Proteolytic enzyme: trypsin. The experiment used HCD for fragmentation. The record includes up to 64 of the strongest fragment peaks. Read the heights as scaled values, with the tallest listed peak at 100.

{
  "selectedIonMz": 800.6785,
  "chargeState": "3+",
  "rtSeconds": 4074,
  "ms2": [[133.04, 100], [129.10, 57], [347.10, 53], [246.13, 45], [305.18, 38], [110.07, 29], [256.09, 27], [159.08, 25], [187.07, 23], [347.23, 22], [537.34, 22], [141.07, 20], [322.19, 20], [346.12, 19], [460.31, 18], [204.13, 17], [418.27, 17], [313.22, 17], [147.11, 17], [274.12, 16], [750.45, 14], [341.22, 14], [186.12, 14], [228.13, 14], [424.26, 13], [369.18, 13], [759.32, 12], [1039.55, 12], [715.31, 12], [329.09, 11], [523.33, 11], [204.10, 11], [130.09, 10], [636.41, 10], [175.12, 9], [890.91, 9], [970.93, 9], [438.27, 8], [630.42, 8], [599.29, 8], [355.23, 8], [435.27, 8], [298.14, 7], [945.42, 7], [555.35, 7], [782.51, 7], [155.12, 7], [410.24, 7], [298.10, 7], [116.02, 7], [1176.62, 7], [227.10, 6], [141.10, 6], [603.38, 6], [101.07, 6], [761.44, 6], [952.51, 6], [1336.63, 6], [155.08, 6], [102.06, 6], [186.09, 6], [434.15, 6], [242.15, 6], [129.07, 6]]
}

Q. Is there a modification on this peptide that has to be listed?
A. Yes, it has carbamidomethylation on C3, carbamidomethylation on C5, carbamidomethylation on C8 and carbamidomethylation on C10.

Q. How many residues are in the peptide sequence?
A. Residue count: 21.

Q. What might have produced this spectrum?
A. GEC(+57.02)LC(+57.02)GQC(+57.02)VC(+57.02)HSSDFGKITGK (very strong, 99%)

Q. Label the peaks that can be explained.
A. Q immonium 101.07 | E immonium 102.06 | H immonium 110.07 | y1-H2O 129.10 | y1-NH3 130.09 | C(cam) immonium 133.04 | y1 147.11 | a2 159.08 | y2-H2O 186.12 | b2 187.07 | y2 204.13 | y3 305.18 | b3-H2O 329.09 | int. C(+57.02)GQ 346.12 | b3 347.10 | y4 418.27 | int. C(+57.02)LC(+57.02) 434.15 | y6 603.38 | y7 750.45 | y16++ 890.91 | y9 952.51 | y17++ 970.93 | y10 1039.55 | y12 1336.63

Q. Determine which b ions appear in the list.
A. b2 and b3.